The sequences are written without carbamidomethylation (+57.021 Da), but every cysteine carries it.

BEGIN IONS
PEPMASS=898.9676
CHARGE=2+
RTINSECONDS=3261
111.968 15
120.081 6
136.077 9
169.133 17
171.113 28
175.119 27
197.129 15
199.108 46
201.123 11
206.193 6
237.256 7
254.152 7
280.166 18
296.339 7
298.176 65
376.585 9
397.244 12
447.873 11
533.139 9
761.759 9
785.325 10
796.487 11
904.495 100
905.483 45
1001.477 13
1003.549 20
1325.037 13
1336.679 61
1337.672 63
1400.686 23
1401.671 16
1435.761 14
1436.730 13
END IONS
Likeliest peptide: TPVVSYM[Oxidation]VPIYNIER, 90%
PTMs: oxidation on M7
Formula: C82H129N19O24S
Monoisotopic mass: 1795.9179 Da
Mass error: +1.6 ppm
Matched intensity: 54%
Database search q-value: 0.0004
Residues the ladder does not order: T1-P2, S5-M7, P9-E14
Ion assignments: 136.077 Imm-Y, 169.133 internal PV-CO, 171.113 a2, 175.119 y1, 197.129 internal PV, 199.108 b2, 280.166 b3-H2O, 298.176 b3, 397.244 b4, 904.495 y7, 1003.549 y8, 1400.686 y11, 1435.761 y12-CH4SO

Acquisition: Recorded for this sample: organism: Treponema pedis; material: cell pellet. Digestion was done with trypsin. MS/MS acquired on Q Exactive.